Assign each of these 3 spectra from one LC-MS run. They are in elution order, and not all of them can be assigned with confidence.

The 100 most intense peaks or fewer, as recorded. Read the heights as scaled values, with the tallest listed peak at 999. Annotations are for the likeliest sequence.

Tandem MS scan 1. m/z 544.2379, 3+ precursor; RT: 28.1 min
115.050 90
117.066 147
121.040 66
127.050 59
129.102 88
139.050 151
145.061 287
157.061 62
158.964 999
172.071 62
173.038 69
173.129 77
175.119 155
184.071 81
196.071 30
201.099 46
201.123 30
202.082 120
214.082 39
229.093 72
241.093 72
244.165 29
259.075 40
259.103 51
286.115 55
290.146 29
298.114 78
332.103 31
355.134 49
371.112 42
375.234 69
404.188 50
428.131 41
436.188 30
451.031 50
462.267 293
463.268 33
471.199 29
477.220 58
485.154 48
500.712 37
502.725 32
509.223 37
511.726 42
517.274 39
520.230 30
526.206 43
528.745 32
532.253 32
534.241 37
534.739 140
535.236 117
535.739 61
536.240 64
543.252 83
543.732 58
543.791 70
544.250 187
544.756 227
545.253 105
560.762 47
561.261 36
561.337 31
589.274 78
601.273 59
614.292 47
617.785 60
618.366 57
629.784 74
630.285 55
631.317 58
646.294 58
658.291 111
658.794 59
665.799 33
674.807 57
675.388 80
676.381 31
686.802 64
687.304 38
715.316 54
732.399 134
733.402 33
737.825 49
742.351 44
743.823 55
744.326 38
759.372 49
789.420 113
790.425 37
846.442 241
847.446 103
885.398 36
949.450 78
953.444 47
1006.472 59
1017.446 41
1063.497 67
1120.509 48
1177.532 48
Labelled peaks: nothing assigned
Likeliest peptide: not identified
Precursor neutral mass: 1629.692 Da

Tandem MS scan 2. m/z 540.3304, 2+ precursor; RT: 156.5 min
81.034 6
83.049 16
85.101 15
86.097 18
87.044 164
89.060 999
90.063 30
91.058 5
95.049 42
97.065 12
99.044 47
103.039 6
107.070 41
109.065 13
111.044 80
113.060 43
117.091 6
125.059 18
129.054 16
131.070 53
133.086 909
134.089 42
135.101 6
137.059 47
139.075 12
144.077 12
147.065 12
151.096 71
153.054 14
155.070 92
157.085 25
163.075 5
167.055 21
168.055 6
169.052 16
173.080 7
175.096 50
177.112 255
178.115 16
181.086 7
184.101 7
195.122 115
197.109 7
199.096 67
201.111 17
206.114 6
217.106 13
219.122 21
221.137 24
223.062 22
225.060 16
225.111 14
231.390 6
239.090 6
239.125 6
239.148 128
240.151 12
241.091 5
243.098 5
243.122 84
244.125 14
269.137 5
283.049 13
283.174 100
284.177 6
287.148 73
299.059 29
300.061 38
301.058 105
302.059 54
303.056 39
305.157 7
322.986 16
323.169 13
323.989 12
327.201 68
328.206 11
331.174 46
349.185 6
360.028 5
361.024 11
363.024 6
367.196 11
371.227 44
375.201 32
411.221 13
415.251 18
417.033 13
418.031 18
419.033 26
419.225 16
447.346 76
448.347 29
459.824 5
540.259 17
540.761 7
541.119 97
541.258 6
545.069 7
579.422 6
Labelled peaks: nothing assigned
Likeliest peptide: not identified
Precursor neutral mass: 1078.646 Da

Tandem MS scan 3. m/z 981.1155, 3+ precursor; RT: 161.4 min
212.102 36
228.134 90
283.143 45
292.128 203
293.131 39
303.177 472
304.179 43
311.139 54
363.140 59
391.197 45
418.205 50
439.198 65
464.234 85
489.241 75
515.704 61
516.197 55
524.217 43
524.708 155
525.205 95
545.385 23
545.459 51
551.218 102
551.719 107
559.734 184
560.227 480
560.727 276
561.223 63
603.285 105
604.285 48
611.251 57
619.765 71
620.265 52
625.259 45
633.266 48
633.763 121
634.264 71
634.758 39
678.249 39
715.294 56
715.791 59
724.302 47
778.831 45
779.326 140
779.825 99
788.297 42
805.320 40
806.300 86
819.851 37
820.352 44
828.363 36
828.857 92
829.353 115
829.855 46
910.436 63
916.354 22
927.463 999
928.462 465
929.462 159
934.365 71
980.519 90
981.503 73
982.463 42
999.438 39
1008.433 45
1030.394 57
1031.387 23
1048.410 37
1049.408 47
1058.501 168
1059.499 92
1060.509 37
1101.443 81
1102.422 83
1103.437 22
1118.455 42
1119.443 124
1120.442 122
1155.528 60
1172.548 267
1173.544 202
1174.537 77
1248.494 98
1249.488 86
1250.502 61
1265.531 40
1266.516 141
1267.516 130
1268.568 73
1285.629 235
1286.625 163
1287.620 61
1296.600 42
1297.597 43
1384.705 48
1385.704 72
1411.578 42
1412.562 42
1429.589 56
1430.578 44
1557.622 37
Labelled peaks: nothing assigned
Likeliest peptide: unknown
Precursor neutral mass: 2940.325 Da

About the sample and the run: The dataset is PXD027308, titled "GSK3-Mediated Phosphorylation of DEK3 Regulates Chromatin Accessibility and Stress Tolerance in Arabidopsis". The material is from Arabidopsis thaliana. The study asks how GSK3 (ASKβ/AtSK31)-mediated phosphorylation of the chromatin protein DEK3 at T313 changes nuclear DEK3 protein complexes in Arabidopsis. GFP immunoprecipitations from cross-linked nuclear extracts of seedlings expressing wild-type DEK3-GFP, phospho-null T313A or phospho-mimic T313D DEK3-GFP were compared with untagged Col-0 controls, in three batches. Sample details: material: seedling nuclei; time: 10 days old; treatment: GFP immunoprecipitation; extract: anti-GFP pull-down of cross-linked nuclear extract. Proteins were cut into peptides with trypsin. Fragmentation was carried out by HCD, with Q Exactive as the instrument.